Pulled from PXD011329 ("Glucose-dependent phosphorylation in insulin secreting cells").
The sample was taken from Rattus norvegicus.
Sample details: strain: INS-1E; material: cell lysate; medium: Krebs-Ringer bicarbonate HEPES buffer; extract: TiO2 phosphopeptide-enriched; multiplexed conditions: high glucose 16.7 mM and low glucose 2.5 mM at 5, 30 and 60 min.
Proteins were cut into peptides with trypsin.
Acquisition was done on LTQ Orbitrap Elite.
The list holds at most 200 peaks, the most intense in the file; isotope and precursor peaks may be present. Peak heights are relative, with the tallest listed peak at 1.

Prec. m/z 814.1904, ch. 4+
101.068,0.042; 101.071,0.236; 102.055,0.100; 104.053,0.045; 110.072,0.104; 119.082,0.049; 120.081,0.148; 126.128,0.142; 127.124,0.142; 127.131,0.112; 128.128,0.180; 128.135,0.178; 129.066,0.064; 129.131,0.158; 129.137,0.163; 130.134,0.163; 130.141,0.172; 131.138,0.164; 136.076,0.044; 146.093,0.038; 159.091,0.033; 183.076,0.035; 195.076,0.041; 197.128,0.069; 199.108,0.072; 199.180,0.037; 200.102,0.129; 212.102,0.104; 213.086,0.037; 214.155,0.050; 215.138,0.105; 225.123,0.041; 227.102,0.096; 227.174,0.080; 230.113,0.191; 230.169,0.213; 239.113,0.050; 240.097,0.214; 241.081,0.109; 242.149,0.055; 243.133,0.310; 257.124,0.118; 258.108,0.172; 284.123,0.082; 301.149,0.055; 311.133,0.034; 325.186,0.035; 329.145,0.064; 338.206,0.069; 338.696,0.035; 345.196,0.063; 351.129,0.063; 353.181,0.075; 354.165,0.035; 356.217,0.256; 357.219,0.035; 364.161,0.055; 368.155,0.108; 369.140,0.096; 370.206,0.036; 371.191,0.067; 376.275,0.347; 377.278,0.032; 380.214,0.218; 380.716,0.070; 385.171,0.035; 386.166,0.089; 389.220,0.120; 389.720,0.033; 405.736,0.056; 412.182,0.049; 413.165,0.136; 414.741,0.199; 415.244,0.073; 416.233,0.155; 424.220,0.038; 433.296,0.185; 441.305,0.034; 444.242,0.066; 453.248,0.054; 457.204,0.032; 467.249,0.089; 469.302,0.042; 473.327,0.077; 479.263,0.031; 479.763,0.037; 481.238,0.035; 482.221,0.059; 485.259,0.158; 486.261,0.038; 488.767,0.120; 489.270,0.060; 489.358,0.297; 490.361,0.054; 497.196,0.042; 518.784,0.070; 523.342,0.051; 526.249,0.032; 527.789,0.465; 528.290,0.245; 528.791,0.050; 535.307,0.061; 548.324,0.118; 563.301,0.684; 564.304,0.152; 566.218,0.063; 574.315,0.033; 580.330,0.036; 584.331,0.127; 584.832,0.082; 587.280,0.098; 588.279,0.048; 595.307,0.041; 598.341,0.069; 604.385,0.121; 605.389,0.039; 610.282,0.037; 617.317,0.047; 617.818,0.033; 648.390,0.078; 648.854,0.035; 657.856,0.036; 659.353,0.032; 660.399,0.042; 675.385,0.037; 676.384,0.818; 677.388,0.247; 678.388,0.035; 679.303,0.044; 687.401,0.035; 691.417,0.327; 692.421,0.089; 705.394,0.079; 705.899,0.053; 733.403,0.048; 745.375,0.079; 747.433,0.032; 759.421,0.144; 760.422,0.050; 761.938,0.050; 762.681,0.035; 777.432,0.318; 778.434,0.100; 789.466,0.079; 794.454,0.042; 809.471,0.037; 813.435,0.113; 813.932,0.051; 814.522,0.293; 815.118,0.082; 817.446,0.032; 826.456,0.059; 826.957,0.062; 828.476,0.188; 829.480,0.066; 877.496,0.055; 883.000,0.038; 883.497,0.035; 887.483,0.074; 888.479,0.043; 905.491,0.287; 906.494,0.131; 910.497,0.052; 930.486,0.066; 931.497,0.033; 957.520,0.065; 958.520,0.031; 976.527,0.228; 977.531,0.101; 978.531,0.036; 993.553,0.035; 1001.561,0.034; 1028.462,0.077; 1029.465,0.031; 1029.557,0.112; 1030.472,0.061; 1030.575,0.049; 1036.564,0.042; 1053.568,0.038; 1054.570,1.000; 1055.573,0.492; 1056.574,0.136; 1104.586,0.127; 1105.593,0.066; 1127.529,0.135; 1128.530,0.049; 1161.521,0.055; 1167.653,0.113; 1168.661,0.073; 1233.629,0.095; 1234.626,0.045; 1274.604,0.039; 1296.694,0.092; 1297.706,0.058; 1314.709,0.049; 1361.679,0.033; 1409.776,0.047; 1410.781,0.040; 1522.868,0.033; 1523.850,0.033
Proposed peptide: (+229.16)-DAFITQAQEQQIELLEIPEHSDIK(+229.16)
Estimated confidence: confident, 99%
Monoisotopic mass: 3252.7284 Da
Mass error: +1.3 ppm
Bonds covered: 23 of 23
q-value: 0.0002
Fragment ions: 101.071 -> imm. Q, 102.055 -> imm. E, 110.072 -> imm. H, 120.081 -> imm. F, 126.128 -> reporter, 127.124 -> reporter, 127.131 -> reporter, 128.128 -> reporter, 128.135 -> reporter, 129.131 -> reporter, 129.137 -> reporter, 130.134 -> reporter, 130.141 -> reporter, 131.138 -> reporter, 197.128 -> int. IT-H2O, 199.108 -> int. PE-CO, 199.180 -> int. LL-CO, 200.102 -> int. QA, 212.102 -> int. TQ-H2O, 214.155 -> int. QI-CO, 215.138 -> int. IT, 225.123 -> int. IE-H2O, 227.102 -> int. PE, 227.174 -> int. LL, 230.113 -> int. TQ, 230.169 -> whole tag, 240.097 -> int. QE-H2O, 242.149 -> int. QI, 243.133 -> int. IE, 257.124 -> int. QQ, 258.108 -> int. QE, 301.149 -> int. TQA, 311.133 -> int. AQE-H2O, 329.145 -> int. AQE, 338.206 -> int. IEL-H2O, 345.196 -> b1, 353.181 -> int. QIE-H2O, 356.217 -> int. IEL, 357.219 -> int. IEL iso1, 364.161 -> int. PEH, 368.155 -> int. QEQ-H2O, 370.206 -> int. QQI, 371.191 -> int. QIE, 376.275 -> y1, 377.278 -> y1 iso1, 386.166 -> int. QEQ, 405.736 -> y5-H2O++, 414.741 -> y5++, 415.244 -> y5++ iso1, 416.233 -> b2, 457.204 -> int. QAQE, 469.302 -> int. IELL, 479.263 -> y6++, 479.763 -> y6++ iso1, 485.259 -> int. ELLE, 486.261 -> int. ELLE iso1, 489.358 -> y2, 490.361 -> y2 iso1, 518.784 -> y7-H2O++, 527.789 -> y7++, 528.290 -> y7++ iso1, 528.791 -> y7++ iso2, 535.307 -> a3, 563.301 -> b3, 564.304 -> b3 iso1, 566.218 -> int. PEHSD, 584.331 -> y8++, 584.832 -> y8++ iso1, 604.385 -> y3, 605.389 -> y3 iso1, 648.390 -> a4, 648.854 -> y9++, 676.384 -> b4, 677.388 -> b4 iso1, 678.388 -> b4 iso2, 679.303 -> int. PEHSDI, 691.417 -> y4, 692.421 -> y4 iso1, 705.394 -> y10++, 705.899 -> y10++ iso1, 759.421 -> b5-H2O, 760.422 -> b5-H2O iso1, 761.938 -> y11++, 777.432 -> b5, 778.434 -> b5 iso1, 817.446 -> y12-H2O++, 826.456 -> y12++, 826.957 -> y12++ iso1, 828.476 -> y5, 829.480 -> y5 iso1, 877.496 -> a6, 883.000 -> y13++, 883.497 -> y13++ iso1, 887.483 -> b6-H2O, 888.479 -> b6-H2O iso1, 905.491 -> b6, 906.494 -> b6 iso1, 957.520 -> y6, 958.520 -> y6 iso1, 976.527 -> b7, 977.531 -> b7 iso1, 978.531 -> b7 iso2, 1036.564 -> y7-H2O, 1054.570 -> y7, 1055.573 -> y7 iso1, 1056.574 -> y7 iso2, 1104.586 -> b8, 1105.593 -> b8 iso1, 1167.653 -> y8, 1168.661 -> y8 iso1, 1233.629 -> b9, 1234.626 -> b9 iso1, 1296.694 -> y9, 1297.706 -> y9 iso1, 1361.679 -> b10, 1409.776 -> y10, 1410.781 -> y10 iso1, 1522.868 -> y11